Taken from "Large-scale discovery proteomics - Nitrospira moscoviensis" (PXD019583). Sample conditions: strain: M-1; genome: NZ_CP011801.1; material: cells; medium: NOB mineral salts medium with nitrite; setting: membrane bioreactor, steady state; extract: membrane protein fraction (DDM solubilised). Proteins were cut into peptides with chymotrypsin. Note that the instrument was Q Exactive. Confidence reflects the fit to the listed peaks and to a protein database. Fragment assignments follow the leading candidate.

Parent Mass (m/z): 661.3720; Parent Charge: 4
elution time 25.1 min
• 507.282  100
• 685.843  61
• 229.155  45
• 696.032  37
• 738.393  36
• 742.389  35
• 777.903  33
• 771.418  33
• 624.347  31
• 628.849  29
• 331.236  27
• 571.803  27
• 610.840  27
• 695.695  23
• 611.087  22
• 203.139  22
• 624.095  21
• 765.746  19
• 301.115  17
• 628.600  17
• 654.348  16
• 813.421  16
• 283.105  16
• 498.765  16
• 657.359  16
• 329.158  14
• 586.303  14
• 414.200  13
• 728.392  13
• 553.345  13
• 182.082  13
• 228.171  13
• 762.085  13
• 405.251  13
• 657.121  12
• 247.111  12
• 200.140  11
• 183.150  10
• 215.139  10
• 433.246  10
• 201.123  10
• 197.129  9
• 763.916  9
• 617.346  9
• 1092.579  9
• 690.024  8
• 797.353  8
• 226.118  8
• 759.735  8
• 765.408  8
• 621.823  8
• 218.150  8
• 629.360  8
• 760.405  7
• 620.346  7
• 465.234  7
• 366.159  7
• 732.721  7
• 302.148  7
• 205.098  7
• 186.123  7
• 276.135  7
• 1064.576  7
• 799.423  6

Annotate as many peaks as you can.
507.282 (b9²⁺), 696.032 (b18³⁺ M+1), 738.393 (b19³⁺), 742.389 (b6), 771.418 (b20³⁺), 331.236 (y3), 571.803 (b10²⁺), 695.695 (b18³⁺), 203.139 (y2), 498.765 (b9-NH3²⁺), 657.359 (b17³⁺), 329.158 (b3), 586.303 (b5), 657.121 (p-NH3⁴⁺), 799.423 (b7)

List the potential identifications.
GRDKERGTIEARTKELEDKVKAL
Estimated confidence: high, 99%